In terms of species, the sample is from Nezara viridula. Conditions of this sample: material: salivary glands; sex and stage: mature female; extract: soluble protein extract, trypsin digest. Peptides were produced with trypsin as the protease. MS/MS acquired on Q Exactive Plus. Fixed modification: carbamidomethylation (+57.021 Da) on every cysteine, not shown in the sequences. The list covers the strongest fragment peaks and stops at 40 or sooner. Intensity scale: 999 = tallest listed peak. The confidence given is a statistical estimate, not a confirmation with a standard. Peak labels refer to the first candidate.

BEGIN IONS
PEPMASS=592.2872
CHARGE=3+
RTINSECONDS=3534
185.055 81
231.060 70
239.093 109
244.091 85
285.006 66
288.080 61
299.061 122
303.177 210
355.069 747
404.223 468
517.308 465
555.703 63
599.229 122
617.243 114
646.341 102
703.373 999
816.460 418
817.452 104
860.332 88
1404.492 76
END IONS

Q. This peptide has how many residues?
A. Number of residues: 17.

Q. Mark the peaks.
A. 303.177: y3; 404.223: y4; 517.308: y5; 646.341: y6; 703.373: y7; 816.460: y8; 231.060: b2; 288.080: b3; 617.243: b6; 860.332: b8; 599.229: b6-H2O; 244.091: internal QD

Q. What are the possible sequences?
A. DDGDTIQDVLGEITGAR [99%]

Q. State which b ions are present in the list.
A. b2, b3, b6 and b8.

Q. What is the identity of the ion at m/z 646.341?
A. Assignment for m/z 646.341: y6, i.e. the last 6 residues (EITGAR), charge 1+.

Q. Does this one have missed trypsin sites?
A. It has none.